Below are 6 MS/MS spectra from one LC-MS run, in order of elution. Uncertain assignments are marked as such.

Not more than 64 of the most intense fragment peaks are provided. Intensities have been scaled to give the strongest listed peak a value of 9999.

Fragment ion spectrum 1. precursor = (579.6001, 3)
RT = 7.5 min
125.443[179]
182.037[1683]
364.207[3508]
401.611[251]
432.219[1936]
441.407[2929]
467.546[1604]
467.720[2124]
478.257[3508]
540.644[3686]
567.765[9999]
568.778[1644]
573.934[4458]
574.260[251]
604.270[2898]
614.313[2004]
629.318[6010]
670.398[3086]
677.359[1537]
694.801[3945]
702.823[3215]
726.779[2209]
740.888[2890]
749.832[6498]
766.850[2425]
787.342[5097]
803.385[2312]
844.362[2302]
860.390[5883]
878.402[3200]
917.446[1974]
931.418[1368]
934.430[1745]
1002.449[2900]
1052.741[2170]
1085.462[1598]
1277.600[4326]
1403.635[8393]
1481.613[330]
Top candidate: FGQGAHHAAGQAGN(deam)EAGR
Est. probability: 90%
Competing matches: none in contention
Marked peaks:
125.443[179] (unknown)
182.037[1683] (unknown)
364.207[3508] (unknown)
401.611[251] (unknown)
432.219[1936] (y4)
441.407[2929] (unknown)
467.546[1604] (unknown)
467.720[2124] (b10(2+))
478.257[3508] (unknown)
540.644[3686] (unknown)
567.765[9999] (unknown)
568.778[1644] (unknown)
573.934[4458] (precursor-NH3(3+))
574.260[251] (unknown)
604.270[2898] (y6)
614.313[2004] (unknown)
629.318[6010] (unknown)
670.398[3086] (unknown)
677.359[1537] (unknown)
694.801[3945] (unknown)
702.823[3215] (y15(2+))
726.779[2209] (unknown)
740.888[2890] (unknown)
749.832[6498] (unknown)
766.850[2425] (y16(2+))
787.342[5097] (unknown)
803.385[2312] (unknown)
844.362[2302] (unknown)
860.390[5883] (y9)
878.402[3200] (unknown)
917.446[1974] (unknown)
931.418[1368] (y10)
934.430[1745] (b10)
1002.449[2900] (y11)
1052.741[2170] (unknown)
1085.462[1598] (unknown)
1277.600[4326] (unknown)
1403.635[8393] (unknown)
1481.613[330] (unknown)

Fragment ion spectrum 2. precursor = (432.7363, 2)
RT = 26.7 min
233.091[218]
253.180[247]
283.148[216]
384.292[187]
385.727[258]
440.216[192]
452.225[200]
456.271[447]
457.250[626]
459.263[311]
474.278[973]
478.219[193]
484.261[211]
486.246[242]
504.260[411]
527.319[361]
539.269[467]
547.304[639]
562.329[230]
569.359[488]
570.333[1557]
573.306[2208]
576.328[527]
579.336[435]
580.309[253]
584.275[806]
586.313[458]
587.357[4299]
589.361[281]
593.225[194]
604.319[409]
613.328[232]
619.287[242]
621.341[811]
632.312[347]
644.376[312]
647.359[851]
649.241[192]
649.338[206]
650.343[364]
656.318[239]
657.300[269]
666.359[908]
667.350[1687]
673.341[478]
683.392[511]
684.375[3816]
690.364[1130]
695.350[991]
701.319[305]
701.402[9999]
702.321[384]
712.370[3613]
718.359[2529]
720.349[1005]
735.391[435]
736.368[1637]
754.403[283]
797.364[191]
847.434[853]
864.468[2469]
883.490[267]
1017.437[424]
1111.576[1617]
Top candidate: YNLRGNK
Est. probability: 99%
Competing matches: none in contention
Marked peaks:
233.091[218] (unknown)
253.180[247] (unknown)
283.148[216] (unknown)
384.292[187] (unknown)
385.727[258] (unknown)
440.216[192] (unknown)
452.225[200] (unknown)
456.271[447] (unknown)
457.250[626] (y4-NH3)
459.263[311] (unknown)
474.278[973] (y4)
478.219[193] (unknown)
484.261[211] (unknown)
486.246[242] (unknown)
504.260[411] (unknown)
527.319[361] (unknown)
539.269[467] (unknown)
547.304[639] (b4)
562.329[230] (unknown)
569.359[488] (unknown)
570.333[1557] (y5-NH3)
573.306[2208] (unknown)
576.328[527] (unknown)
579.336[435] (unknown)
580.309[253] (unknown)
584.275[806] (unknown)
586.313[458] (b5-H2O)
587.357[4299] (y5)
589.361[281] (unknown)
593.225[194] (unknown)
604.319[409] (b5)
613.328[232] (unknown)
619.287[242] (unknown)
621.341[811] (unknown)
632.312[347] (unknown)
644.376[312] (unknown)
647.359[851] (unknown)
649.241[192] (unknown)
649.338[206] (unknown)
650.343[364] (unknown)
656.318[239] (unknown)
657.300[269] (unknown)
666.359[908] (unknown)
667.350[1687] (unknown)
673.341[478] (unknown)
683.392[511] (unknown)
684.375[3816] (y6-NH3)
690.364[1130] (a6)
695.350[991] (unknown)
701.319[305] (unknown)
701.402[9999] (y6)
702.321[384] (unknown)
712.370[3613] (unknown)
718.359[2529] (b6)
720.349[1005] (unknown)
735.391[435] (unknown)
736.368[1637] (unknown)
754.403[283] (unknown)
797.364[191] (unknown)
847.434[853] (unknown)
864.468[2469] (precursor)
883.490[267] (unknown)
1017.437[424] (unknown)
1111.576[1617] (unknown)

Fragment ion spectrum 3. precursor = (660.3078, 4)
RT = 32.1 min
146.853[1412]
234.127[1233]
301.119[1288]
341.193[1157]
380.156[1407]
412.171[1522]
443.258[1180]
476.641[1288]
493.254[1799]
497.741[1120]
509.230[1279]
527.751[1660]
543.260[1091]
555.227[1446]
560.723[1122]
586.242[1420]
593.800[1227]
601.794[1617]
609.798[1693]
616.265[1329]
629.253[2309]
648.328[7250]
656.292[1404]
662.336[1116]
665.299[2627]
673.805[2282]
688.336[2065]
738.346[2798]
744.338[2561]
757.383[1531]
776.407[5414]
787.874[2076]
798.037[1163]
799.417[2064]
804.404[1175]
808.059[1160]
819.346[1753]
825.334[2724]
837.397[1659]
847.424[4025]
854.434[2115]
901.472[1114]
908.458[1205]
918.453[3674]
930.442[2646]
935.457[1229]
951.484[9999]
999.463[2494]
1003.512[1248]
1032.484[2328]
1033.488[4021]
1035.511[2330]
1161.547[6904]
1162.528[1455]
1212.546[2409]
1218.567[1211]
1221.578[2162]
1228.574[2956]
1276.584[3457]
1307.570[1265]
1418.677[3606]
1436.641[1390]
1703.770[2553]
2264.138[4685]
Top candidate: LDQGNLHT(-h2o)SVSSAQGQDAAQSEEKR
Est. probability: 20%
Competing matches: LDQGNLHTS(-h2o)VSSAQGQDAAQSEEKR 15%
Positional isomers that this scan does not fully resolve.
Marked peaks for the first candidate:
146.853[1412] (unknown)
234.127[1233] (unknown)
301.119[1288] (unknown)
341.193[1157] (unknown)
380.156[1407] (unknown)
412.171[1522] (unknown)
443.258[1180] (unknown)
476.641[1288] (unknown)
493.254[1799] (unknown)
497.741[1120] (unknown)
509.230[1279] (unknown)
527.751[1660] (unknown)
543.260[1091] (unknown)
555.227[1446] (unknown)
560.723[1122] (unknown)
586.242[1420] (unknown)
593.800[1227] (unknown)
601.794[1617] (unknown)
609.798[1693] (unknown)
616.265[1329] (unknown)
629.253[2309] (unknown)
648.328[7250] (y5)
656.292[1404] (unknown)
662.336[1116] (unknown)
665.299[2627] (y12-NH3(2+))
673.805[2282] (unknown)
688.336[2065] (unknown)
738.346[2798] (unknown)
744.338[2561] (y14-NH3(2+))
757.383[1531] (unknown)
776.407[5414] (unknown)
787.874[2076] (unknown)
798.037[1163] (unknown)
799.417[2064] (unknown)
804.404[1175] (unknown)
808.059[1160] (unknown)
819.346[1753] (unknown)
825.334[2724] (unknown)
837.397[1659] (unknown)
847.424[4025] (y7)
854.434[2115] (unknown)
901.472[1114] (unknown)
908.458[1205] (unknown)
918.453[3674] (y8)
930.442[2646] (b9-H2O)
935.457[1229] (unknown)
951.484[9999] (unknown)
999.463[2494] (y19(2+))
1003.512[1248] (unknown)
1032.484[2328] (unknown)
1033.488[4021] (y9)
1035.511[2330] (unknown)
1161.547[6904] (y10)
1162.528[1455] (unknown)
1212.546[2409] (unknown)
1218.567[1211] (y11)
1221.578[2162] (b12)
1228.574[2956] (unknown)
1276.584[3457] (unknown)
1307.570[1265] (unknown)
1418.677[3606] (unknown)
1436.641[1390] (unknown)
1703.770[2553] (b17-NH3)
2264.138[4685] (unknown)

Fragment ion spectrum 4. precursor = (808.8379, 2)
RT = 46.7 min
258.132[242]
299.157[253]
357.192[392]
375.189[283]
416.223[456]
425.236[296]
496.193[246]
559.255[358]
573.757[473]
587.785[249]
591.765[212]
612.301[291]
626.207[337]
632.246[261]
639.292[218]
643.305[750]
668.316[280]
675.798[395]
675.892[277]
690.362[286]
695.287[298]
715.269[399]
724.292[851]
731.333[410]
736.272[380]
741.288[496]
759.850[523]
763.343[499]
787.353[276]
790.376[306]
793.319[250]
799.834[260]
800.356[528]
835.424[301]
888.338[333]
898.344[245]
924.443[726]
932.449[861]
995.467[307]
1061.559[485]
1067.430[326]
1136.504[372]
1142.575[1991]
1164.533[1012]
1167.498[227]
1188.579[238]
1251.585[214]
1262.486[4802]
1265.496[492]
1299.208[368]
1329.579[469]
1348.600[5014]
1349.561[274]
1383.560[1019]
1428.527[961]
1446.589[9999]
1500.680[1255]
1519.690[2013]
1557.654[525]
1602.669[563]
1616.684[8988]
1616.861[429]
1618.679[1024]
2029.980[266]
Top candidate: GLPSPYNM(ox)SS(ph)APGSR
Est. probability: 30%
Competing matches: GLPSPYNM(ox)S(ph)SAPGSR 20%; GLPSPYNM(ox)SSAPGS(ph)R 10%
Positional isomers that this scan does not fully resolve.
Marked peaks for the first candidate:
258.132[242] (unknown)
299.157[253] (unknown)
357.192[392] (unknown)
375.189[283] (unknown)
416.223[456] (y4)
425.236[296] (unknown)
496.193[246] (unknown)
559.255[358] (unknown)
573.757[473] (unknown)
587.785[249] (unknown)
591.765[212] (unknown)
612.301[291] (unknown)
626.207[337] (unknown)
632.246[261] (unknown)
639.292[218] (unknown)
643.305[750] (y7-H3PO4)
668.316[280] (unknown)
675.798[395] (unknown)
675.892[277] (unknown)
690.362[286] (unknown)
695.287[298] (unknown)
715.269[399] (y13-NH3(2+))
724.292[851] (unknown)
731.333[410] (y14-H3PO4(2+))
736.272[380] (unknown)
741.288[496] (y7)
759.850[523] (precursor-H3PO4(2+))
763.343[499] (unknown)
787.353[276] (unknown)
790.376[306] (unknown)
793.319[250] (unknown)
799.834[260] (precursor-H2O(2+))
800.356[528] (unknown)
835.424[301] (unknown)
888.338[333] (y8)
898.344[245] (unknown)
924.443[726] (unknown)
932.449[861] (unknown)
995.467[307] (unknown)
1061.559[485] (unknown)
1067.430[326] (unknown)
1136.504[372] (unknown)
1142.575[1991] (unknown)
1164.533[1012] (y11-H3PO4)
1167.498[227] (unknown)
1188.579[238] (unknown)
1251.585[214] (unknown)
1262.486[4802] (y11)
1265.496[492] (unknown)
1299.208[368] (unknown)
1329.579[469] (unknown)
1348.600[5014] (y13-H3PO4)
1349.561[274] (unknown)
1383.560[1019] (unknown)
1428.527[961] (unknown)
1446.589[9999] (y13)
1500.680[1255] (unknown)
1519.690[2013] (unknown)
1557.654[525] (unknown)
1602.669[563] (unknown)
1616.684[8988] (precursor)
1616.861[429] (unknown)
1618.679[1024] (unknown)
2029.980[266] (unknown)

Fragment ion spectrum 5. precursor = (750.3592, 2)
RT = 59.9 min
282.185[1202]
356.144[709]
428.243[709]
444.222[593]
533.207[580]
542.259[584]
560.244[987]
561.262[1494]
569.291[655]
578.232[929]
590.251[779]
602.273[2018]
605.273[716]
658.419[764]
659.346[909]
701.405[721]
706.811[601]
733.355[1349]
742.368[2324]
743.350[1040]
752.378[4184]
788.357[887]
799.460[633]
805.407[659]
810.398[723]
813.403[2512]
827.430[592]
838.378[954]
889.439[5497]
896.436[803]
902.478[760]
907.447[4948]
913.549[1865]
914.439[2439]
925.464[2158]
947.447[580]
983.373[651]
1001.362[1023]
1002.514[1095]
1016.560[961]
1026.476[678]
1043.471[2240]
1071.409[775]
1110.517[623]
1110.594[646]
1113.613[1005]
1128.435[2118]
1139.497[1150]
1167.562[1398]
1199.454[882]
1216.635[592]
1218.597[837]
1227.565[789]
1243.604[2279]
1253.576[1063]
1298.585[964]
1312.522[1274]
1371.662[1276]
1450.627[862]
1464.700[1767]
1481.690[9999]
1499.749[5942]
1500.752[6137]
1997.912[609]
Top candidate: QQSLETAM(diox)SFVAR
Est. probability: 40%
Competing matches: none in contention
Marked peaks:
282.185[1202] (unknown)
356.144[709] (unknown)
428.243[709] (unknown)
444.222[593] (unknown)
533.207[580] (unknown)
542.259[584] (unknown)
560.244[987] (unknown)
561.262[1494] (unknown)
569.291[655] (unknown)
578.232[929] (unknown)
590.251[779] (unknown)
602.273[2018] (unknown)
605.273[716] (unknown)
658.419[764] (unknown)
659.346[909] (unknown)
701.405[721] (unknown)
706.811[601] (unknown)
733.355[1349] (unknown)
742.368[2324] (y6)
743.350[1040] (unknown)
752.378[4184] (unknown)
788.357[887] (unknown)
799.460[633] (unknown)
805.407[659] (unknown)
810.398[723] (unknown)
813.403[2512] (y7)
827.430[592] (unknown)
838.378[954] (unknown)
889.439[5497] (unknown)
896.436[803] (y8-H2O)
902.478[760] (unknown)
907.447[4948] (unknown)
913.549[1865] (unknown)
914.439[2439] (y8)
925.464[2158] (unknown)
947.447[580] (unknown)
983.373[651] (unknown)
1001.362[1023] (unknown)
1002.514[1095] (unknown)
1016.560[961] (unknown)
1026.476[678] (y9-NH3)
1043.471[2240] (y9)
1071.409[775] (unknown)
1110.517[623] (unknown)
1110.594[646] (unknown)
1113.613[1005] (unknown)
1128.435[2118] (unknown)
1139.497[1150] (unknown)
1167.562[1398] (unknown)
1199.454[882] (unknown)
1216.635[592] (unknown)
1218.597[837] (unknown)
1227.565[789] (unknown)
1243.604[2279] (y11)
1253.576[1063] (unknown)
1298.585[964] (unknown)
1312.522[1274] (unknown)
1371.662[1276] (y12)
1450.627[862] (unknown)
1464.700[1767] (unknown)
1481.690[9999] (unknown)
1499.749[5942] (unknown)
1500.752[6137] (unknown)
1997.912[609] (unknown)

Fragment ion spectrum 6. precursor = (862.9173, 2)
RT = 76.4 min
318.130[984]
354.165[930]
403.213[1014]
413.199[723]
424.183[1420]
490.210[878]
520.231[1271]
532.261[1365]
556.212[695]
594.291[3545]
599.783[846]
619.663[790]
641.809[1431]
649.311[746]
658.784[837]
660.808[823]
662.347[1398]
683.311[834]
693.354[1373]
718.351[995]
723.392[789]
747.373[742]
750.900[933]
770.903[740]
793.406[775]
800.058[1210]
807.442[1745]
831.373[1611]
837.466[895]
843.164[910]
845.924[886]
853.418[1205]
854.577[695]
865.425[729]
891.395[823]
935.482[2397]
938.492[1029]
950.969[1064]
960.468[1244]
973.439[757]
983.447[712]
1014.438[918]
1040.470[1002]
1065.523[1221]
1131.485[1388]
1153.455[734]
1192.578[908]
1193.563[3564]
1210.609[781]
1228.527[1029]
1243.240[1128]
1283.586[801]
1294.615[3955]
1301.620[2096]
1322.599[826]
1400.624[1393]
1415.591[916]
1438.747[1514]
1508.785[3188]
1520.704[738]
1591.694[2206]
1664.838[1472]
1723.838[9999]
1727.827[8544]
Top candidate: SETITEEELVGLM(diox)NK
Est. probability: 85%
Competing matches: none in contention
Marked peaks:
318.130[984] (b3)
354.165[930] (unknown)
403.213[1014] (unknown)
413.199[723] (b4-H2O)
424.183[1420] (y3)
490.210[878] (unknown)
520.231[1271] (unknown)
532.261[1365] (b5)
556.212[695] (unknown)
594.291[3545] (y5)
599.783[846] (unknown)
619.663[790] (unknown)
641.809[1431] (unknown)
649.311[746] (unknown)
658.784[837] (unknown)
660.808[823] (unknown)
662.347[1398] (unknown)
683.311[834] (unknown)
693.354[1373] (y6)
718.351[995] (unknown)
723.392[789] (unknown)
747.373[742] (unknown)
750.900[933] (unknown)
770.903[740] (unknown)
793.406[775] (unknown)
800.058[1210] (unknown)
807.442[1745] (unknown)
831.373[1611] (unknown)
837.466[895] (unknown)
843.164[910] (unknown)
845.924[886] (unknown)
853.418[1205] (unknown)
854.577[695] (unknown)
865.425[729] (unknown)
891.395[823] (unknown)
935.482[2397] (y8)
938.492[1029] (unknown)
950.969[1064] (unknown)
960.468[1244] (unknown)
973.439[757] (unknown)
983.447[712] (unknown)
1014.438[918] (unknown)
1040.470[1002] (unknown)
1065.523[1221] (unknown)
1131.485[1388] (unknown)
1153.455[734] (unknown)
1192.578[908] (unknown)
1193.563[3564] (y10)
1210.609[781] (unknown)
1228.527[1029] (unknown)
1243.240[1128] (unknown)
1283.586[801] (unknown)
1294.615[3955] (y11)
1301.620[2096] (unknown)
1322.599[826] (unknown)
1400.624[1393] (unknown)
1415.591[916] (unknown)
1438.747[1514] (unknown)
1508.785[3188] (unknown)
1520.704[738] (unknown)
1591.694[2206] (unknown)
1664.838[1472] (unknown)
1723.838[9999] (unknown)
1727.827[8544] (unknown)

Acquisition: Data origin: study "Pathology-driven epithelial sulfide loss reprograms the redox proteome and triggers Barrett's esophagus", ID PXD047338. Sample origin: Homo sapiens. The enzyme used for digestion was trypsin. The mass spectrometer was timsTOF Pro 2.